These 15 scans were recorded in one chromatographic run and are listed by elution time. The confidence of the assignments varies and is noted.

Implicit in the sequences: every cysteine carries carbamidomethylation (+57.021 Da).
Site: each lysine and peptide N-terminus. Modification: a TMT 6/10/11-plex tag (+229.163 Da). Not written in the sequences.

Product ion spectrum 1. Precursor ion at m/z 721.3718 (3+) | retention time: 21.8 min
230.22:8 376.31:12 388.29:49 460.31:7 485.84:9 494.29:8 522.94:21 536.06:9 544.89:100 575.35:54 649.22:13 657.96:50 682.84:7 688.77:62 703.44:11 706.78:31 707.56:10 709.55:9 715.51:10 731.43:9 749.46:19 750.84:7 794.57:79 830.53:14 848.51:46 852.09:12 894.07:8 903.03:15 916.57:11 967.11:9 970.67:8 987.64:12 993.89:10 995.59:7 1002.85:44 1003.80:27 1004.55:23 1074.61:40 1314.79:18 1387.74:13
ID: TEDSSVPETPDNERK
Probability correct: 99%
Other possibilities: -
PTMs: only the fixed ones
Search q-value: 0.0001
From protein: SWI/SNF-related matrix-associated actin-dependent regulator of chromatin subfamily A containing DEAD/H box 1 (SMARCAD1, Q9H4L7)
Identified fragments: y1 at 376.31, y4(2+) at 388.29, y6 at 987.64, y6(2+) at 494.29, y7(2+) at 544.89, y9 at 1314.79, y9(2+) at 657.96, y11(2+) at 750.84, y12(2+) at 794.57, y13(2+) at 852.09, y14(2+) at 916.57, b2 at 460.31, b3 at 575.35, b5 at 749.46, b6 at 848.51, b8 at 1074.61, b11 at 1387.74, b14(2+) at 894.07, y6-17 at 970.67, y7-18(2+) at 536.06, b5-18 at 731.43, b6-18 at 830.53, precursor-18(3+) at 715.51

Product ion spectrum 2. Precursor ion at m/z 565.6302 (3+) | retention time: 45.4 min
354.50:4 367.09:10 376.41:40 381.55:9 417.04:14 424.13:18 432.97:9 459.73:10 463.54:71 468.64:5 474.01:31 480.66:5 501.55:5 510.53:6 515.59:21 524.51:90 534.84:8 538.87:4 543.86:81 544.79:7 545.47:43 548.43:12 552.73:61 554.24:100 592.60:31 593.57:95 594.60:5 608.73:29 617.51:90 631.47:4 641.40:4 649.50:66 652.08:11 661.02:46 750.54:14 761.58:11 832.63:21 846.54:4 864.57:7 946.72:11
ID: QLYTVTM[Oxidation]DVHSR
Probability correct: 60%
Other possibilities: other (40%)
Identified fragments: y8(2+) at 480.66

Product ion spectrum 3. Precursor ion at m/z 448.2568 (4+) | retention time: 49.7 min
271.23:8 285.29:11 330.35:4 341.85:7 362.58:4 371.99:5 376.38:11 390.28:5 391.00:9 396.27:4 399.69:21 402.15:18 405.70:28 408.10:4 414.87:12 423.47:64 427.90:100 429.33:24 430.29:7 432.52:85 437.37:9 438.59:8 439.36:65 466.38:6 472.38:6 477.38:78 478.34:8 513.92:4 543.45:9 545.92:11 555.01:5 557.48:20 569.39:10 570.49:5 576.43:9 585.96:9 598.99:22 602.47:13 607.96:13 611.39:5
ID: TTHLM[Oxidation]FHTVTK
Probability correct: 99%
Other possibilities: -
PTMs: oxidation on M5
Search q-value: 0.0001
From protein: AT-rich interactive domain-containing protein 2 (ARID2, Q68CP9)
Identified fragments: y1 at 376.38, y2 at 477.38, y3 at 576.43, y7(2+) at 555.01, y8(2+) at 611.39, b3 at 569.39, b3(2+) at 285.29, b4(2+) at 341.85, b7(2+) at 557.48, b8(2+) at 607.96, b8-18(2+) at 598.99, y2 M+1 at 478.34

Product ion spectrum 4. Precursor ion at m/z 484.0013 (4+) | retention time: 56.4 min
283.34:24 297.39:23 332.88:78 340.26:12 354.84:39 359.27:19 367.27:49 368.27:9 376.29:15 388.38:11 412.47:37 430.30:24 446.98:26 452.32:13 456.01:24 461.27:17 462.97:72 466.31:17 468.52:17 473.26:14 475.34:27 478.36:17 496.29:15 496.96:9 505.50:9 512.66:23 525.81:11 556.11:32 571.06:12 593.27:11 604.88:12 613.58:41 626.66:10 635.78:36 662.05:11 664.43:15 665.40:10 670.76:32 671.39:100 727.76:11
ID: HLLDDSVMEPHAPSR
Probability correct: 99%
Other possibilities: -
PTMs: only the fixed ones
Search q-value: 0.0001
From protein: Ras-specific guanine nucleotide-releasing factor RalGPS2 (RALGPS2, Q86X27)
Identified fragments: y3 at 359.27, y4 at 430.30, y6 at 664.43, y6(2+) at 332.88, y8(2+) at 462.97, y9(2+) at 512.66, y10(2+) at 556.11, y11(2+) at 613.58, y12(2+) at 670.76, y13(2+) at 727.76, b1 at 367.27, b3(2+) at 297.39, b4(2+) at 354.84, b5(2+) at 412.47, b6(2+) at 456.01, b7(2+) at 505.50, b8(2+) at 571.06, b9(2+) at 635.78, a2 at 452.32, b1 M+1 at 368.27

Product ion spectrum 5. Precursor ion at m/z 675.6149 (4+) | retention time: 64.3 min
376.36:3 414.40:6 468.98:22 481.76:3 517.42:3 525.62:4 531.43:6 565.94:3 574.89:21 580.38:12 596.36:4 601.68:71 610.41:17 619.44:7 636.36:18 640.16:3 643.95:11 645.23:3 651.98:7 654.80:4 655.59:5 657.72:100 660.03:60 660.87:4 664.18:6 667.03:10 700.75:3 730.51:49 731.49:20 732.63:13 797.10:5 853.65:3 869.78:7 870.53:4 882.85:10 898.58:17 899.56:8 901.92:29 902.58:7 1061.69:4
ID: LGQSDPAPLQHQM[Oxidation]DIYQKR
Probability correct: 90%
Other possibilities: -
PTMs: oxidation on M13
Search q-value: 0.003
From protein: Transketolase (TKT, P29401)
Identified fragments: y5(2+) at 468.98, y8(2+) at 664.18, y12(2+) at 901.92, y12(3+) at 601.68, y14(3+) at 657.72, b5 at 730.51, b7 at 898.58, b14(2+) at 882.85, b5 M+1 at 731.49, b7 M+1 at 899.56

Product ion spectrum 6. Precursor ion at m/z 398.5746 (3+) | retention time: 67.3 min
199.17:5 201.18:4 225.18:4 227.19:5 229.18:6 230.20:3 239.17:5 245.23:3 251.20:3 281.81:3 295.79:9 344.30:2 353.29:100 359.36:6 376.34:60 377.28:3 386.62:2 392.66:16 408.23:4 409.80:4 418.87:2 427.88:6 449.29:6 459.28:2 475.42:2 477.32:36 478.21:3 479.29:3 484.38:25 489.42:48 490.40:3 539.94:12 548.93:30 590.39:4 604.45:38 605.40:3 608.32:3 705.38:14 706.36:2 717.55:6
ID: TSATLDK
Probability correct: 25%
Other possibilities: TASTDLK (10%); other (65%)
Identified fragments, assuming the first: y1 at 376.34, y3 at 604.45, y4 at 705.38, y4(2+) at 353.29, b3 at 489.42, b4 at 590.39, b4(2+) at 295.79, b6(2+) at 409.80, precursor-18(3+) at 392.66, y1 M+1 at 377.28, b3 M+1 at 490.40, y3 M+1 at 605.40, y4 M+1 at 706.36

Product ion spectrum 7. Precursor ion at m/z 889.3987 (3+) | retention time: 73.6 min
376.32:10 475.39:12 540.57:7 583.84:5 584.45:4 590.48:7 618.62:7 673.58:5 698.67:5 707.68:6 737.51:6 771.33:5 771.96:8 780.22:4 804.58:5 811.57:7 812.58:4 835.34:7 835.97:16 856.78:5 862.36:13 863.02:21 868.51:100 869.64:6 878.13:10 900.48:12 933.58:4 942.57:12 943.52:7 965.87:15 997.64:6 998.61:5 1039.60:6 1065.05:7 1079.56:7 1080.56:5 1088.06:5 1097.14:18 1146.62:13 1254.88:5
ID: TYEGMMHSSCQQEMM[Oxidation]DVK
Probability correct: 90%
Other possibilities: TYEGMMHSSCQQEM[Oxidation]MDVK (5%)
PTMs: oxidation on M15
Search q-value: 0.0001
From protein: Acyl-protein thioesterase 1 (LYPLA1, O75608)
Identified fragments, assuming the first: y1 at 376.32, y2 at 475.39, y3 at 590.48, y4 at 737.51, y5 at 868.51, y6 at 997.64, y12(2+) at 863.02, b5 at 811.57, b6 at 942.57, b7 at 1079.56, b7(2+) at 540.57, b8(2+) at 583.84, b11(2+) at 771.33, b14(2+) at 965.87, b5 M+1 at 812.58, y5 M+1 at 869.64, b6 M+1 at 943.52, y6 M+1 at 998.61, b7 M+1 at 1080.56

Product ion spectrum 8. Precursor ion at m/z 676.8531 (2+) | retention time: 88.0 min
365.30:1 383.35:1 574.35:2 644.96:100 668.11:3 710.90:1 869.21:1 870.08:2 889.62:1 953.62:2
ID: YM[Oxidation]VQWPGAR
Probability correct: 60%
Other possibilities: other (40%)
Identified fragments: b5 at 953.62, precursor-18(2+) at 668.11

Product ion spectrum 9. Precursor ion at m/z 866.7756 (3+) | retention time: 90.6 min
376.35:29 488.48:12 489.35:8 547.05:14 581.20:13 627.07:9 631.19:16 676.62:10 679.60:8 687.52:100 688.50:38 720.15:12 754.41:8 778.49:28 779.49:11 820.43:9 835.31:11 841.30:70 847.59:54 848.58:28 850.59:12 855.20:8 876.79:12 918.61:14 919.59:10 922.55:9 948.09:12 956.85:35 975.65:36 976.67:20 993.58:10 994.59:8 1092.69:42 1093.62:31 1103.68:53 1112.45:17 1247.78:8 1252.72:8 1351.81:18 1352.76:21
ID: STCTVGSAVCVSGQGACPTIK
Probability correct: 99%
Other possibilities: -
PTMs: only the fixed ones
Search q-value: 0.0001
From protein: F-box only protein 11 (FBXO11, Q86XK2)
Identified fragments: y1 at 376.35, y4 at 687.52, y5 at 847.59, y6 at 918.61, y7 at 975.65, y7(2+) at 488.48, y8 at 1103.68, y10 at 1247.78, b4 at 679.60, b5 at 778.49, b7 at 922.55, b8 at 993.58, b9 at 1092.69, b9(2+) at 547.05, b10 at 1252.72, b10(2+) at 627.07, b11 at 1351.81, b11(2+) at 676.62, b12(2+) at 720.15, b15(2+) at 841.30, b16(2+) at 876.79, b17(2+) at 956.85, b20(2+) at 1112.45, y4 M+1 at 688.50, b5 M+1 at 779.49, y5 M+1 at 848.58, y6 M+1 at 919.59, y7 M+1 at 976.67, b8 M+1 at 994.59, b9 M+1 at 1093.62

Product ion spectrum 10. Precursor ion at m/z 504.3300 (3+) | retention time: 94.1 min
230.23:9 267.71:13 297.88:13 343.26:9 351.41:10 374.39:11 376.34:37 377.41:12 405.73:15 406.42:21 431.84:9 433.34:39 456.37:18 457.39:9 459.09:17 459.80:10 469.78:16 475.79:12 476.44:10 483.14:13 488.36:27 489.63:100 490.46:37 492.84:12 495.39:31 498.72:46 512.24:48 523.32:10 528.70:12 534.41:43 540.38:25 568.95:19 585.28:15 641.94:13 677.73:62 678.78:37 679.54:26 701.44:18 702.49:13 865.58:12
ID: LLPTRPDLK
Probability correct: 95%
Other possibilities: -
PTMs: only the fixed ones
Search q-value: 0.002
From protein: Probable ATP-dependent RNA helicase DHX34 (DHX34, Q14147)
Identified fragments: y1 at 376.34, y2 at 489.63, y4 at 701.44, y4(2+) at 351.41, y7(2+) at 528.70, y8(2+) at 585.28, b1 at 343.26, b2 at 456.37, b5(2+) at 405.73, b7(2+) at 512.24, precursor-18(3+) at 498.72, y1 M+1 at 377.41, y2 M+1 at 490.46

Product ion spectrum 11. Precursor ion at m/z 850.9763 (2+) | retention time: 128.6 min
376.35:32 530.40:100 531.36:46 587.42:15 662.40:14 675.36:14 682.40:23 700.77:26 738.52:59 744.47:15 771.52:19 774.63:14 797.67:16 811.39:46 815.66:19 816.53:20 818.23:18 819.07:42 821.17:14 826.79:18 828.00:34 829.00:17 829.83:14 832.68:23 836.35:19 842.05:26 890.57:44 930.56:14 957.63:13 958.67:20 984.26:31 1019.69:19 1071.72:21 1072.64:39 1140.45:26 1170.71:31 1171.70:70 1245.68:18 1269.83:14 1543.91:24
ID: AVYVLDEPEPAIR
Probability correct: 90%
Other possibilities: -
PTMs: only the fixed ones
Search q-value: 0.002
From protein: Bromo adjacent homology domain-containing 1 protein (BAHD1, Q8TBE0)
Identified fragments: y6 at 682.40, y7 at 811.39, y12(2+) at 700.77, b4 at 662.40, b6 at 890.57, b7 at 1019.69, b9 at 1245.68, precursor-18(2+) at 842.05

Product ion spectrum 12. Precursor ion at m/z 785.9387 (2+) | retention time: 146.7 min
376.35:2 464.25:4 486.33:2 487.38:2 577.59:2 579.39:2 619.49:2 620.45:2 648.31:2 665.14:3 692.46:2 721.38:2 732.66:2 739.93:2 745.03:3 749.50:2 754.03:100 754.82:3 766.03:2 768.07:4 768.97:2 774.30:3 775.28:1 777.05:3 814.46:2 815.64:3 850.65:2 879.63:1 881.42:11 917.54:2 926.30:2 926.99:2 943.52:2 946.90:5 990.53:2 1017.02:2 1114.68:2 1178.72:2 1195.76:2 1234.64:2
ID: YWLM[Oxidation]LNEK
Probability correct: 90%
Other possibilities: -
PTMs: oxidation on M4
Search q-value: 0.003
From protein: Prostaglandin E synthase 2 (PTGES2, Q9H7Z7)
Identified fragments: y1 at 376.35, y3 at 619.49, b2 at 579.39, b3 at 692.46, precursor-18(2+) at 777.05

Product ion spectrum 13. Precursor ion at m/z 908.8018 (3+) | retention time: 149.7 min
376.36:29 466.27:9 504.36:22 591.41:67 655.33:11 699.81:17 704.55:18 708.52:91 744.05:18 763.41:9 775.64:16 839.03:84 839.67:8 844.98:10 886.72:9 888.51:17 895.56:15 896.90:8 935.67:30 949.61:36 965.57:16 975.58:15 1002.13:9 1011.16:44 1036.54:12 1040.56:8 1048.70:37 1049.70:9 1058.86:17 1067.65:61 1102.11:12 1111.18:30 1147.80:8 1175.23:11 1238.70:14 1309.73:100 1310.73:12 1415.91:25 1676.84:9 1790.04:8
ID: SSQGSSSVSSDAPGNVLCALSQK
Probability correct: 99%
Other possibilities: -
PTMs: only the fixed ones
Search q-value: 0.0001
From protein: Zinc finger and BTB domain-containing protein 21 (ZBTB21, Q9ULJ3)
Identified fragments: y1 at 376.36, y3 at 591.41, y4 at 704.55, y5 at 775.64, y6 at 935.67, y7 at 1048.70, y8 at 1147.80, y11 at 1415.91, y11(2+) at 708.52, y12(2+) at 744.05, y14(2+) at 844.98, y15(2+) at 888.51, b6 at 763.41, b8 at 949.61, b9 at 1036.54, b11 at 1238.70, b12 at 1309.73, b12(2+) at 655.33, b16 at 1676.84, b16(2+) at 839.03, b17 at 1790.04, b17(2+) at 895.56, b18(2+) at 975.58, b19(2+) at 1011.16, b20(2+) at 1067.65, b21(2+) at 1111.18, b22(2+) at 1175.23, b17-18(2+) at 886.72, b19-18(2+) at 1002.13, b20-18(2+) at 1058.86, b21-18(2+) at 1102.11, y2 or a3 at 504.36, y7 M+1 at 1049.70, b12 M+1 at 1310.73

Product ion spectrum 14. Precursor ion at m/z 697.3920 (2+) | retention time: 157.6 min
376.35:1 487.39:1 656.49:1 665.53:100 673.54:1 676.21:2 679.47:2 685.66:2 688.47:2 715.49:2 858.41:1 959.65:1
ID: SAVVEMLIM[Oxidation]R
Probability correct: 80%
Other possibilities: SAVVEM[Oxidation]LIMR (10%)
From protein: Scaffold protein ILK (ILK, Q13418)
Identified fragments, assuming the first: y5 at 679.47, b5 at 715.49, b7 at 959.65

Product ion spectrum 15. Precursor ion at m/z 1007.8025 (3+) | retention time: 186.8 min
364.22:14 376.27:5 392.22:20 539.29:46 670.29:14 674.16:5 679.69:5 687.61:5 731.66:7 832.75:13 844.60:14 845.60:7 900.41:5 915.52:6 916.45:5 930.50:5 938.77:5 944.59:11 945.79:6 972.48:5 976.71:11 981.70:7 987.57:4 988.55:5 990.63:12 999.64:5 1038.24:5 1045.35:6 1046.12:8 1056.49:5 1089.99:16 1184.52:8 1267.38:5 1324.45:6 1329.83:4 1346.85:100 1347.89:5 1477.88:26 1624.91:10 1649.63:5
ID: M[Oxidation]TEEFDEDSGDYPLTMAGPQWK
Probability correct: 90%
Other possibilities: -
PTMs: oxidation on M1
From protein: Cohesin subunit SA-2 (STAG2, Q8N3U4)
Identified fragments: y1 at 376.27, y5 at 844.60, y6 at 915.52, y10(2+) at 679.69, b12(2+) at 832.75, b15(2+) at 988.55, y5 M+1 at 845.60

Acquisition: In terms of species, the sample is from Homo sapiens. Sample conditions: run type: fraction series; strain: Jurkat; material: cells; health: T-cell acute lymphoblastic leukemia cell line; time: 4 hours; tmt channels: vehicle (DMSO) x3, ALV1 1 µM, ALV2 1 µM; fraction: 19. Enzyme used for proteolysis: trypsin. Mass spectrometer Orbitrap Fusion Lumos, fragmentation CID. Fragment tolerance: 0.5 m/z.